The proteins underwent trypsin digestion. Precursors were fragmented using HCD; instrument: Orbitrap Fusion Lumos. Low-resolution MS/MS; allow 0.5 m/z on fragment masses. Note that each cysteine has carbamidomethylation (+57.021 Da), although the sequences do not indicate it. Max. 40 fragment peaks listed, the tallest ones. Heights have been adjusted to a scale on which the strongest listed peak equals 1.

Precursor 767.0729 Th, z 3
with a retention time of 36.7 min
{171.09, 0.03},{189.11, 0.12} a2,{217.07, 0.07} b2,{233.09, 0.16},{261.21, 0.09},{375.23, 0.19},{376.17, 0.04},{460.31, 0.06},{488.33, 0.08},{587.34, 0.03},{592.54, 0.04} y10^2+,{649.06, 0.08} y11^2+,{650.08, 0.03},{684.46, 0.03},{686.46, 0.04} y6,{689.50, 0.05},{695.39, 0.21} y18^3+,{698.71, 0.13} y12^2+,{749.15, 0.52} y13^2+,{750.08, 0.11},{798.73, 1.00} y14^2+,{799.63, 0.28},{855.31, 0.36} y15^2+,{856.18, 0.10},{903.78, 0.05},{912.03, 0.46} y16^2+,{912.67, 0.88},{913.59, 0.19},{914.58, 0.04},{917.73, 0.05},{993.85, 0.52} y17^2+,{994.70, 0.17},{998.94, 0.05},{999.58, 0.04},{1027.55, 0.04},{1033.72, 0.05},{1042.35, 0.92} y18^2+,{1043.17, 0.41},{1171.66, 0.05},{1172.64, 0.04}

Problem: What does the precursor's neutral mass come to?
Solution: It is 2298.197 Da, since (m/z − 1.00728) × 3 gives that value.

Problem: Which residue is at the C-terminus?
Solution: Residue: arginine (R).

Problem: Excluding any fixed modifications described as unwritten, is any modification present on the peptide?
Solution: No, none to report.

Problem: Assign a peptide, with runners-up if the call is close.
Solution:
1. SEPYNIVTVLRDPENVQVAR (0.99)

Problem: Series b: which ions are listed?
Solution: b2.

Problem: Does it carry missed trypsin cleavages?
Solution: 1; cleavage was missed after R11.

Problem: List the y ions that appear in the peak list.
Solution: y6, y10, y11, y12, y13, y14, y15, y16, y17 and y18.